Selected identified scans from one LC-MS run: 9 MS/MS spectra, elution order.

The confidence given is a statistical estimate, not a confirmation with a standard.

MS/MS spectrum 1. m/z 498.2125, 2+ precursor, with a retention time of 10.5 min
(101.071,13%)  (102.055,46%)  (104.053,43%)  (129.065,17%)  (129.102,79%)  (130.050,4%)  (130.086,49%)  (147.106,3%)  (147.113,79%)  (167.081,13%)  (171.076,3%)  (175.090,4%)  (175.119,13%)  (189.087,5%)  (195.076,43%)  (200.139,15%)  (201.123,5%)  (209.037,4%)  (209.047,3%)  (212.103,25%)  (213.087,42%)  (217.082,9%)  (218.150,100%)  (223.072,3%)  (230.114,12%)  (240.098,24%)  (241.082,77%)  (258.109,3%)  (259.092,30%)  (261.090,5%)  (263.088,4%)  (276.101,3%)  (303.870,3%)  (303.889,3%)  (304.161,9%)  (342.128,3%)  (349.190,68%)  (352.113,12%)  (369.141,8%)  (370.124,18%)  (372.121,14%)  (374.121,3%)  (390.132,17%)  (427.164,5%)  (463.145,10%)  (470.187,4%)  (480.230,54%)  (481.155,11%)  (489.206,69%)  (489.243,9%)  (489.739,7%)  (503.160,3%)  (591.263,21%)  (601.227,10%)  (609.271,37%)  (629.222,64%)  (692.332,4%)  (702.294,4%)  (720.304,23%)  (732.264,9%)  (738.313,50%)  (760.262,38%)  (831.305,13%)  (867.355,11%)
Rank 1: QEEEMMAK
Est. probability: 0.99
Peaks accounted for: {"147.113": "y(1)", "218.150": "y(2)", "349.190": "y(3)", "480.230": "y(4)", "609.271": "y(5)", "738.313": "y(6)", "867.355": "y(7)", "258.109": "b(2)", "129.102": "y(1)-H2O", "130.086": "y(1)-NH3", "200.139": "y(2)-H2O", "201.123": "y(2)-NH3", "591.263": "y(5)-H2O", "720.304": "y(6)-H2O", "240.098": "b(2)-H2O", "241.082": "b(2)-NH3", "369.141": "b(3)-H2O", "370.124": "b(3)-NH3", "629.222": "b(5)-H2O", "760.262": "b(6)-H2O", "831.305": "b(7)-H2O", "101.071": "a(1)", "230.114": "a(2)", "489.206": "p-H2O 2+", "259.092": "internal-EE", "261.090": "internal-EM", "263.088": "internal-MM", "372.121": "internal-EEM-H2O", "390.132": "internal-EEM", "102.055": "imm(E)", "104.053": "imm(M)"}

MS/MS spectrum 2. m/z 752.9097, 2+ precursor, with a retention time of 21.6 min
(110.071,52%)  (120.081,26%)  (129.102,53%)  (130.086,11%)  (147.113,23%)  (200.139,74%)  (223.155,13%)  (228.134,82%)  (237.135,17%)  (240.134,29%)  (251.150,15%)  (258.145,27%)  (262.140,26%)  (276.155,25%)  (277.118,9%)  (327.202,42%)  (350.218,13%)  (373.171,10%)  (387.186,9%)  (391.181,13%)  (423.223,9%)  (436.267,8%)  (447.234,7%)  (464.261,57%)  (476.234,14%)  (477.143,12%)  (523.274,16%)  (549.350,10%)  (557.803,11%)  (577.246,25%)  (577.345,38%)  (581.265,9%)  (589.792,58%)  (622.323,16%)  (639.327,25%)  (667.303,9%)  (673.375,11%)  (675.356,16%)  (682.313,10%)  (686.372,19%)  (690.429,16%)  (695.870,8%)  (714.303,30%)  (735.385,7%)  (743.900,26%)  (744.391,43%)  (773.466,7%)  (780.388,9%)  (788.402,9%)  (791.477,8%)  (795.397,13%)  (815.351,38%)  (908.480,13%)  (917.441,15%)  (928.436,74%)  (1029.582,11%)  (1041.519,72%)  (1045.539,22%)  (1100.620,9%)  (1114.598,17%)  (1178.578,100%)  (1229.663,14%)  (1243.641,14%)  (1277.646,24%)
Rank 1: QRKFDQLLAEEK
Est. probability: 0.90
Peaks accounted for: {"147.113": "y(1)", "276.155": "y(2)", "476.234": "y(4)", "675.356": "b(5)", "1029.582": "b(8)", "1100.620": "b(9)", "1229.663": "b(10)", "129.102": "y(1)-H2O", "130.086": "y(1)-NH3", "258.145": "y(2)-H2O", "387.186": "y(3)-H2O", "743.900": "p-H2O 2+", "744.391": "p-NH3 2+", "120.081": "imm(F)"}
Another precursor seems to contribute: NLVHIITHGEEKD [z=2] - b(2) 228.134, y(2) 262.140, b(3) 327.202, y(3) 391.181, b(4) 464.261, y(5) 577.246, b(5) 577.345, b(6) 690.429, y(6) 714.303, b(7) 791.477, y(7) 815.351, y(8) 928.436, y(9) 1041.519, b(10) 1114.598, y(10) 1178.578, b(11) 1243.641, y(11) 1277.646

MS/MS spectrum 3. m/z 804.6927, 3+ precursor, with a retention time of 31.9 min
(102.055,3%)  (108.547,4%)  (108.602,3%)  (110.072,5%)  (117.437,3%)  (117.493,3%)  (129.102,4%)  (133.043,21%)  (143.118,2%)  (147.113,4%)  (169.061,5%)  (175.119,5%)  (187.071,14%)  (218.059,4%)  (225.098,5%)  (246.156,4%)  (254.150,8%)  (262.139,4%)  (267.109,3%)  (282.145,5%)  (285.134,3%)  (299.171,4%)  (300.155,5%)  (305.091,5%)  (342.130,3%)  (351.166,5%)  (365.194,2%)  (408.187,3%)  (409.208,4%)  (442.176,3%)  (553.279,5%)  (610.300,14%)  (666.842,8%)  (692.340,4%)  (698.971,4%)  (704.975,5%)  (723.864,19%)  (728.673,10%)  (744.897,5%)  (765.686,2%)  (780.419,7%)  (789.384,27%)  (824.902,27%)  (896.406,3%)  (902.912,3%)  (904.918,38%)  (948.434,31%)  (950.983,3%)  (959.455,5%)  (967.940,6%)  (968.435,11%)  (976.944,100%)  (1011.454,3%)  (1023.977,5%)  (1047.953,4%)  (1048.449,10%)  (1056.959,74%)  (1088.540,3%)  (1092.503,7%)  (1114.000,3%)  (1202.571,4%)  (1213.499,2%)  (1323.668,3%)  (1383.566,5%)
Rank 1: EGIC[Carbamidomethyl]GSC[Carbamidomethyl]AMNINGGNTLAC[Carbamidomethyl]TRR
Est. probability: 0.99
Peaks accounted for: {"175.119": "y(1)", "553.279": "y(10) 2+", "610.300": "y(11) 2+", "666.842": "y(12) 2+", "723.864": "y(13) 2+", "789.384": "y(14) 2+", "824.902": "y(15) 2+", "904.918": "y(16) 2+", "948.434": "y(17) 2+", "976.944": "y(18) 2+", "1056.959": "y(19) 2+", "704.975": "y(19) 3+", "187.071": "b(2)", "300.155": "b(3)", "1202.571": "y(11)-NH3", "896.406": "y(16)-NH3 2+", "967.940": "y(18)-H2O 2+", "968.435": "y(18)-NH3 2+", "1047.953": "y(19)-H2O 2+", "1048.449": "y(19)-NH3 2+", "169.061": "b(2)-H2O", "282.145": "b(3)-H2O", "442.176": "b(4)-H2O", "102.055": "a(1)", "218.059": "internal-C[Carbamidomethyl]G", "305.091": "internal-C[Carbamidomethyl]GS", "133.043": "imm(C(cam))"}

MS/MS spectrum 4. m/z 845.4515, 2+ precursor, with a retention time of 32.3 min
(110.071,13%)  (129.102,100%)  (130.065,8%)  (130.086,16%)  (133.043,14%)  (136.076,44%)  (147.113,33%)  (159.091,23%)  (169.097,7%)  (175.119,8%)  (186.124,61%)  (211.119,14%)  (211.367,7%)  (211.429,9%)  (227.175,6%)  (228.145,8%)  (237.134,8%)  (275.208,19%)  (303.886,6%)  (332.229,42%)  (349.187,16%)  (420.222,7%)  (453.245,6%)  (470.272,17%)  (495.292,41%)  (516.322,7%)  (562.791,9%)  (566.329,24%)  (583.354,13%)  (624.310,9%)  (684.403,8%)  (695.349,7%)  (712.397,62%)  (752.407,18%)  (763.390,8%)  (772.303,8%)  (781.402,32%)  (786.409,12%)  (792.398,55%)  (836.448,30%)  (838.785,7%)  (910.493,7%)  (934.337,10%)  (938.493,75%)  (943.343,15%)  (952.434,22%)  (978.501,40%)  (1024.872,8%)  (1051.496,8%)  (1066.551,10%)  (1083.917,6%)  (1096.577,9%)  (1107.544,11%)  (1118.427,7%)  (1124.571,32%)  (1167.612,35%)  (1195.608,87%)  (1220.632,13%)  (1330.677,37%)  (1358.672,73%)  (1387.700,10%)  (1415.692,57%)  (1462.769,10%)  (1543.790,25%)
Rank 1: ARLEIEPEWAYGKK
Est. probability: 0.99
Peaks accounted for: {"147.113": "y(1)", "275.208": "y(2)", "332.229": "y(3)", "495.292": "y(4)", "566.329": "y(5)", "752.407": "y(6)", "978.501": "y(8)", "1107.544": "y(9)", "1220.632": "y(10)", "228.145": "b(2)", "470.272": "b(4)", "583.354": "b(5)", "712.397": "b(6)", "938.493": "b(8)", "1124.571": "b(9)", "562.791": "b(9) 2+", "1195.608": "b(10)", "1358.672": "b(11)", "1415.692": "b(12)", "1543.790": "b(13)", "129.102": "y(1)-H2O", "130.086": "y(1)-NH3", "211.119": "b(2)-NH3", "453.245": "b(4)-NH3", "763.390": "b(13)-H2O 2+", "684.403": "a(6)", "910.493": "a(8)", "1096.577": "a(9)", "1167.612": "a(10)", "1330.677": "a(11)", "1387.700": "a(12)", "836.448": "p-H2O 2+", "186.124": "internal-GK", "349.187": "internal-YGK", "420.222": "internal-AYGK", "136.076": "imm(Y)", "159.091": "imm(W)"}

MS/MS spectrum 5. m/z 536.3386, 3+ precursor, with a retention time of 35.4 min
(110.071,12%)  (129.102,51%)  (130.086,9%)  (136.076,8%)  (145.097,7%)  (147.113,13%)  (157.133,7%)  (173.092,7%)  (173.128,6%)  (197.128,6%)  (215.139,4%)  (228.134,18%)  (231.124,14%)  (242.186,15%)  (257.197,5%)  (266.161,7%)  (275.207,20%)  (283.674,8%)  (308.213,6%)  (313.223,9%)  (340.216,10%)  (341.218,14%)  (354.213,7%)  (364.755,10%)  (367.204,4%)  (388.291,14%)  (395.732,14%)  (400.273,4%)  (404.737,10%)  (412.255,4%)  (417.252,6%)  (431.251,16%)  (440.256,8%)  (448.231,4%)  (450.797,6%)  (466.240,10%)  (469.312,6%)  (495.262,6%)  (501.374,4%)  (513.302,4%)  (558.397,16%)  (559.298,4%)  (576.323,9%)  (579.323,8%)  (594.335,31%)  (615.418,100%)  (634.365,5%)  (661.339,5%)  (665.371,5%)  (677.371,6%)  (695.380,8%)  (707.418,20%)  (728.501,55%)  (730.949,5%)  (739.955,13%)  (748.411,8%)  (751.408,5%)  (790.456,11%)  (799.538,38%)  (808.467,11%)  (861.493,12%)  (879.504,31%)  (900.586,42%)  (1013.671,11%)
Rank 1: KHGATVLTALGGILKK
Est. probability: 0.99
Peaks accounted for: {"147.113": "y(1)", "275.207": "y(2)", "388.291": "y(3)", "501.374": "y(4)", "558.397": "y(5)", "615.418": "y(6)", "308.213": "y(6) 2+", "728.501": "y(7)", "364.755": "y(7) 2+", "799.538": "y(8)", "400.273": "y(8) 2+", "900.586": "y(9)", "450.797": "y(9) 2+", "1013.671": "y(10)", "739.955": "y(15) 2+", "266.161": "b(2)", "495.262": "b(5)", "594.335": "b(6)", "707.418": "b(7)", "354.213": "b(7) 2+", "808.467": "b(8)", "404.737": "b(8) 2+", "879.504": "b(9)", "440.256": "b(9) 2+", "730.949": "b(15) 2+", "129.102": "y(1)-H2O", "130.086": "y(1)-NH3", "257.197": "y(2)-H2O", "576.323": "b(6)-H2O", "790.456": "b(8)-H2O", "395.732": "b(8)-H2O 2+", "861.493": "b(9)-H2O", "431.251": "b(9)-H2O 2+", "145.097": "internal-AT-CO", "173.092": "internal-AT", "197.128": "internal-LT-H2O", "215.139": "internal-LT", "228.134": "internal-LGG", "242.186": "internal-LK", "341.218": "internal-LGGI", "110.071": "imm(H)"}

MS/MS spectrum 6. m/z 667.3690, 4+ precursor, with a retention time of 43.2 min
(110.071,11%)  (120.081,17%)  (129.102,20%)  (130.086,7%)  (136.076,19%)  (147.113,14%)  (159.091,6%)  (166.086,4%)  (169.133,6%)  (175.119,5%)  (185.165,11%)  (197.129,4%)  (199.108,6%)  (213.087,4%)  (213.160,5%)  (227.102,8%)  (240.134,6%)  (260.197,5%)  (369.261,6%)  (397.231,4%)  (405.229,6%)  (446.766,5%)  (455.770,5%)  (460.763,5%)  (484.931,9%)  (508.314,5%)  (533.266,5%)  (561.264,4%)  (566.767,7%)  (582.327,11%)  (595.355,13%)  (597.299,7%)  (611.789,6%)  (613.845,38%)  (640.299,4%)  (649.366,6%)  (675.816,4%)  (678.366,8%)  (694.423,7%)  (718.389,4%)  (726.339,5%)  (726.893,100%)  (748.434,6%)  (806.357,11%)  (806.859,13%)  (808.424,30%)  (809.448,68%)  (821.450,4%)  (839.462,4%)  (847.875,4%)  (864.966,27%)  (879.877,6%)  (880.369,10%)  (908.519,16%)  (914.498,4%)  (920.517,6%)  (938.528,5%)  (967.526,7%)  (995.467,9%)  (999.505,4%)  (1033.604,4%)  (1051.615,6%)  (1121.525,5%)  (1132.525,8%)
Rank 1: EKQKPDIVLYPEPVRVLEGETAR
Est. probability: 0.90
Peaks accounted for: {"175.119": "y(1)", "533.266": "y(5)", "613.845": "y(11) 2+", "678.366": "y(12) 2+", "726.893": "y(13) 2+", "484.931": "y(13) 3+", "808.424": "y(14) 2+", "864.966": "y(15) 2+", "914.498": "y(16) 2+", "718.389": "y(19) 3+", "839.462": "b(7)", "938.528": "b(8)", "1051.615": "b(9)", "240.134": "b(2)-H2O", "821.450": "b(7)-H2O", "920.517": "b(8)-H2O", "460.763": "b(8)-H2O 2+", "1033.604": "b(9)-H2O", "169.133": "internal-PV-CO", "197.129": "internal-PV", "199.108": "internal-PE-CO", "213.087": "internal-PD", "227.102": "internal-PE", "136.076": "imm(Y)"}
Another precursor seems to contribute: LVRPEVDVM[Oxidation]C[Carbamidomethyl]TAFHDNEETFLK [z=4] - y(1) 147.113, b(2) 213.160, y(2) 260.197, b(3) 369.261, y(4) 508.314, b(5) 595.355, b(6) 694.423, b(7) 809.448, b(8) 908.519, y(8) 995.467, y(9) 1132.525

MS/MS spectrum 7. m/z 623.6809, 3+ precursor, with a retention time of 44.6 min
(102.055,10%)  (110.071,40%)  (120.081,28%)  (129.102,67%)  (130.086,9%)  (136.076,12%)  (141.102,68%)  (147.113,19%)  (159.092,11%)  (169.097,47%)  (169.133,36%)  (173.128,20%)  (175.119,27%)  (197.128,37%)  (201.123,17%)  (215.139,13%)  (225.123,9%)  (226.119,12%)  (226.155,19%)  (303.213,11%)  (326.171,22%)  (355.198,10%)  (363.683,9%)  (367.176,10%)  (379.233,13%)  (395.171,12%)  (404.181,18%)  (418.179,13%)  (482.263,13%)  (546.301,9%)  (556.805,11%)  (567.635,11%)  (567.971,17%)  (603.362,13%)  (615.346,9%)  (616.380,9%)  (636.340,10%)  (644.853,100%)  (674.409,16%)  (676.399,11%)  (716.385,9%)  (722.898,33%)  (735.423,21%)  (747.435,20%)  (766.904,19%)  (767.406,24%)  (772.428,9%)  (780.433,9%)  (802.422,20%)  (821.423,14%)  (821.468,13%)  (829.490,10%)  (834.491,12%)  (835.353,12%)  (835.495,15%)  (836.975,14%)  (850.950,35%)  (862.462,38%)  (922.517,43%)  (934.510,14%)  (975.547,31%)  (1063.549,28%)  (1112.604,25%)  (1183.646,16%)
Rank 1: [Gln->pyro-Glu]-QLTVGVPKEIFQNEKR
Est. probability: 0.99
Peaks accounted for: {"175.119": "y(1)", "303.213": "y(2)", "546.301": "y(4)", "821.423": "y(6)", "934.510": "y(7)", "1063.549": "y(8)", "644.853": "y(10) 2+", "722.898": "y(12) 2+", "772.428": "y(13) 2+", "225.123": "b(2)", "326.171": "b(3)", "482.263": "b(5)", "636.340": "y(10)-NH3 2+", "197.128": "a(2)", "355.198": "internal-PKE", "615.346": "internal-PKEIF", "102.055": "imm(E)", "120.081": "imm(F)"}

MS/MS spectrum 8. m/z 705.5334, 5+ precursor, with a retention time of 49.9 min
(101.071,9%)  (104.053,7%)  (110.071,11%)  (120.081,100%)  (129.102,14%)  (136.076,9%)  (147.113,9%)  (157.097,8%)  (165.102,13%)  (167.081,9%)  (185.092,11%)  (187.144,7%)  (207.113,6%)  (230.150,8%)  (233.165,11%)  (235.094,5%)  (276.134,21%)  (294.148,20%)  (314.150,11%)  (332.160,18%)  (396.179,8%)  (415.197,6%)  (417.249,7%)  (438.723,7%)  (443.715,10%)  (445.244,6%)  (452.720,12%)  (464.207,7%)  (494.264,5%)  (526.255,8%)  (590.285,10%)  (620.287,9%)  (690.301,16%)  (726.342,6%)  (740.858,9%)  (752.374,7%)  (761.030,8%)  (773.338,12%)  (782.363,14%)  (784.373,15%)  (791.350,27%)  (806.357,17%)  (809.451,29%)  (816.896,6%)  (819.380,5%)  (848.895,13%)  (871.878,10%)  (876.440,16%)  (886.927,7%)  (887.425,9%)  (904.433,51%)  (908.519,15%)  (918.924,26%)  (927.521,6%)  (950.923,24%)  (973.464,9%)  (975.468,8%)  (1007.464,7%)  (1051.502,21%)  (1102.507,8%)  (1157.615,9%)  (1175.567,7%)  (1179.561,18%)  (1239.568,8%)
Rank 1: FRC[Carbamidomethyl]PETLFQPSFIGM[Oxidation]ESAGIHETTYNSIM[Oxidation]K
Est. probability: 0.99
Peaks accounted for: {"147.113": "y(1)", "294.148": "y(2)", "494.264": "y(4)", "973.464": "y(8)", "1102.507": "y(9)", "1239.568": "y(10)", "620.287": "y(10) 2+", "740.858": "y(13) 2+", "784.373": "y(14) 2+", "848.895": "y(15) 2+", "950.923": "y(17) 2+", "1007.464": "y(18) 2+", "782.363": "y(21) 3+", "464.207": "b(3)", "690.301": "b(5)", "791.350": "b(6)", "396.179": "b(6) 2+", "904.433": "b(7)", "452.720": "b(7) 2+", "1051.502": "b(8)", "526.255": "b(8) 2+", "1179.561": "b(9)", "590.285": "b(9) 2+", "129.102": "y(1)-H2O", "230.150": "y(2)-CH4SO", "1175.567": "y(10)-CH4SO", "752.374": "y(14)-CH4SO 2+", "816.896": "y(15)-CH4SO 2+", "918.924": "y(17)-CH4SO 2+", "975.468": "y(18)-CH4SO 2+", "773.338": "b(6)-H2O", "443.715": "b(7)-H2O 2+", "876.440": "a(7)", "157.097": "internal-PS-CO", "167.081": "internal-PS-H2O", "185.092": "internal-PS", "276.134": "internal-FQ", "314.150": "internal-PSF-H2O", "332.160": "internal-PSF", "445.244": "internal-PSFI", "101.071": "imm(Q)", "104.053": "imm(M)", "110.071": "imm(H)", "120.081": "imm(F)", "136.076": "imm(Y)"}

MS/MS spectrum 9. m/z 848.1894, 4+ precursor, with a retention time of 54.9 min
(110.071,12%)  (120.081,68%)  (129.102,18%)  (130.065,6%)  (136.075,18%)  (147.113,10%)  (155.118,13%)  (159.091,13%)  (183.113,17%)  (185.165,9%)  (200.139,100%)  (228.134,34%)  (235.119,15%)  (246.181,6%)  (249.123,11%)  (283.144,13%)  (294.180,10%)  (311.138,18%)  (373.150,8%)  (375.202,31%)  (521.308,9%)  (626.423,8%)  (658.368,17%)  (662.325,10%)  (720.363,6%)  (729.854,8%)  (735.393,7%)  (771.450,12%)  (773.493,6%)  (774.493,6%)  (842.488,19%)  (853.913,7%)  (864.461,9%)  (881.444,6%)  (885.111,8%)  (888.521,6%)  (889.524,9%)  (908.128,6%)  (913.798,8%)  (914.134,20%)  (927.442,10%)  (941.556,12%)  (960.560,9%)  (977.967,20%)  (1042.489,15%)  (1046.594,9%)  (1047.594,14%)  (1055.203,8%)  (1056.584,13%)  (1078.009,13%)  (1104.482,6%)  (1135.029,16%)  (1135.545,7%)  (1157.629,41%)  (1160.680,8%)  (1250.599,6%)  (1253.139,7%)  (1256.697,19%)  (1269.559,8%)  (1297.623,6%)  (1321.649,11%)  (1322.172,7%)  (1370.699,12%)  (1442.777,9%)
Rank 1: NLFYLPHGLSIDKDGNYWVTDVALHQVFK
Est. probability: 0.99
Peaks accounted for: {"147.113": "y(1)", "294.180": "y(2)", "521.308": "y(4)", "658.368": "y(5)", "771.450": "y(6)", "842.488": "y(7)", "941.556": "y(8)", "1056.584": "y(9)", "1157.629": "y(10)", "1256.697": "y(11)", "1442.777": "y(12)", "1253.139": "y(22) 2+", "881.444": "y(23) 3+", "913.798": "y(24) 3+", "228.134": "b(2)", "375.202": "b(3)", "1370.699": "b(12)", "129.102": "y(1)-H2O", "200.139": "a(2)", "235.119": "internal-PH", "283.144": "internal-FY-CO", "311.138": "internal-FY", "110.071": "imm(H)", "120.081": "imm(F)", "136.075": "imm(Y)", "159.091": "imm(W)", "914.134": "y(24) 3+ isotope"}

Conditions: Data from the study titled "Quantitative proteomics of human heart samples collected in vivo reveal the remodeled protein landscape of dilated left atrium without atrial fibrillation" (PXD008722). The sample comes from Homo sapiens. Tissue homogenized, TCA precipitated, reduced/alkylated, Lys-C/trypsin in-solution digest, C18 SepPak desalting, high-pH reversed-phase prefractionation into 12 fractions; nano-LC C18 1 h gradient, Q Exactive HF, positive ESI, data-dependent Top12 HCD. Recorded for this sample: material: right atrium biopsy; clinical group: mitral valve regurgitation; fraction: 5. The peptides result from digestion with trypsin. The peptide ions were fragmented by HCD.